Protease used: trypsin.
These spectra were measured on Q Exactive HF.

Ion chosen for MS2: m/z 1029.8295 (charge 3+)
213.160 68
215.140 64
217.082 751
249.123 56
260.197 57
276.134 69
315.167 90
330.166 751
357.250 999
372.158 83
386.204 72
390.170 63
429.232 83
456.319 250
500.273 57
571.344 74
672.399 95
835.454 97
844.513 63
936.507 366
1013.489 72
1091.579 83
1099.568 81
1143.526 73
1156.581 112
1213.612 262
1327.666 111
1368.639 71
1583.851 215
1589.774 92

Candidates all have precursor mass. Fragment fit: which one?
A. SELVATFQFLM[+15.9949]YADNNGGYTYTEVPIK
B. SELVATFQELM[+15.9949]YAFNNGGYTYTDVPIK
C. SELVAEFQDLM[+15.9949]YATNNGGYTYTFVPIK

It is B, SELVATFQELM[+15.9949]YAFNNGGYTYTDVPIK.

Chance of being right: 99%
Fragment assignments: y2 at 260.197, y3 at 357.250, y4 at 456.319, y5 at 571.344, y6 at 672.399, y7 at 835.454, y8 at 936.507, y9 at 1099.568, y10 at 1156.581, y11 at 1213.612, y12 at 1327.666, b2 at 217.082, b3 at 330.166, b4 at 429.232, b5 at 500.273, internal LV at 213.160, internal TF at 249.123, internal FQ at 276.134, internal ELM[+15.9949]-H2O at 372.158, internal ELM[+15.9949] at 390.170